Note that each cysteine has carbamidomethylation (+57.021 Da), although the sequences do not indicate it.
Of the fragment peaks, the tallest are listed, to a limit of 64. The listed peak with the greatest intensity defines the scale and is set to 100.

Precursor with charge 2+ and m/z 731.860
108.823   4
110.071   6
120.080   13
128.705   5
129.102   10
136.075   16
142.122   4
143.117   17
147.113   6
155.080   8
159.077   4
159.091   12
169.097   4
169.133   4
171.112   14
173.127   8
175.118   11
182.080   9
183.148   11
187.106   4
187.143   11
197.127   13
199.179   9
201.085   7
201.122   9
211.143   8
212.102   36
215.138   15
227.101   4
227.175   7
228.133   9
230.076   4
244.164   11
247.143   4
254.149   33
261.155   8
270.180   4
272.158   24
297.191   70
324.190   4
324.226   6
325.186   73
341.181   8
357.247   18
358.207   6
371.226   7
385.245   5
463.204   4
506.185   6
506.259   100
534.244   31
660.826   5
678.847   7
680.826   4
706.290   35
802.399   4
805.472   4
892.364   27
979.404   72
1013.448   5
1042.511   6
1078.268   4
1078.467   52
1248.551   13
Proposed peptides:
* LTGIVSWGDACGAR 99%
Mods: only the fixed ones | Elemental formula: C62H99N19O20S | Theoretical neutral mass: 1461.7034 Da | Matched intensity: 41% | Bond coverage: 9 of 13 | Taxon: Homo sapiens | Precursor neutral mass: 1461.705 Da | Order not shown by the fragments: L1-T2, G8-D9, C11-A13
Annotation: y9 979.404; y10 1078.467; y7 706.290; b3-H2O 254.149; y5 534.244; y8 892.364; b3 272.158; a4 357.247; b2 215.138; y12 1248.551; b2-H2O 197.127; imm(W) 159.091; a3 244.164; y1 175.118; a2 187.143; internal-TGIV 371.226; b4 385.245; internal-GIV 270.180; y4 463.204

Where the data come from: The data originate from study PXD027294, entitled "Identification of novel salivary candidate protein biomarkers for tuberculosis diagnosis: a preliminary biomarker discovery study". Sample from Homo sapiens. Sample details: material: saliva. The proteins were cleaved with trypsin. Spectra from Q Exactive, fragmentation method HCD.